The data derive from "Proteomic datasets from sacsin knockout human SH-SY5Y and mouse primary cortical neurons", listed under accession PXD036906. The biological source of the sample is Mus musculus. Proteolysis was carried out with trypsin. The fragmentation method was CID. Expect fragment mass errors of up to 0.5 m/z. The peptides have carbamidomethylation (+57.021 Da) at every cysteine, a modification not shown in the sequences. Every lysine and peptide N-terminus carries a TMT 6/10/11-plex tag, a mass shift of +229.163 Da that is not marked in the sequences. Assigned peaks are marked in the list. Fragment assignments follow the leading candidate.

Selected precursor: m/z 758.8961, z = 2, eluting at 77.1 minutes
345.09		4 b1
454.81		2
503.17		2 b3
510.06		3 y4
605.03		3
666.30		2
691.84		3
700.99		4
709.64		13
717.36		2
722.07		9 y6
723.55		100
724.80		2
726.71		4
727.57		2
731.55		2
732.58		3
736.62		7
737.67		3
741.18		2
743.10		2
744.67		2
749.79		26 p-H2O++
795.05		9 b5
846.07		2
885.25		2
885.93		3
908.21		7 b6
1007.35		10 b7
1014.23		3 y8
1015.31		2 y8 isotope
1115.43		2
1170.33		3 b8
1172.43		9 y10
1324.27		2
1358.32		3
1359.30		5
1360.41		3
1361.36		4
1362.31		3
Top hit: N[Deamidated]GTYELVYTAR, 99%
Monoisotopic mass: 1515.7772 Da; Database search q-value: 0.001; Species: Mus musculus; Neutral mass: 1515.778 Da; Order taken from the database: G2-T3, Y4-E5, T9-R11